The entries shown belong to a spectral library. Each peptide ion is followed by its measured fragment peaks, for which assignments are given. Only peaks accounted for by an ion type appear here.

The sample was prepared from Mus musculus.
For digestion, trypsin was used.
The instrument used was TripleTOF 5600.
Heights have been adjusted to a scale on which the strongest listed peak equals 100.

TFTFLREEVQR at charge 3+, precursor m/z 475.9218
1177.639, 100% y9
1076.597, 22% y8
662.853, 13% y10++
531.286, 7% y4
469.922, 11% parent-H2O+++
402.244, 4% y3
221.128, 37% a2
120.080, 7% F immonium
ID confidence: confident, 99%

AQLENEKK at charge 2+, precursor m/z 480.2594
888.482, 25% y7
685.317, 25% b6
647.336, 75% y5
629.331, 63% y5-H2O
518.295, 51% y4
275.208, 100% y2
ID confidence: confident, 99%

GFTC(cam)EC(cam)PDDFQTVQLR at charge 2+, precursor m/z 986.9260
1557.628, 7% b13
1507.672, 26% y12
1489.649, 6% y12-H2O
1378.636, 57% y11
1361.617, 12% y11-NH3
1357.499, 10% b11
1229.445, 6% b10
1218.622, 100% y10
1200.597, 7% y10-H2O
1121.579, 4% y9
977.928, 9% parent-H2O++
891.499, 12% y7
884.877, 5% y14++
874.463, 3% y7-NH3
755.268, 16% b6
744.422, 16% y6
737.237, 6% b6-H2O
616.389, 16% y5
595.221, 6% b5
515.341, 11% y4
488.145, 4% internal-C(cam)PDD
416.264, 31% y3
290.081, 7% internal-C(cam)E
288.197, 5% y2
ID confidence: confident, 99%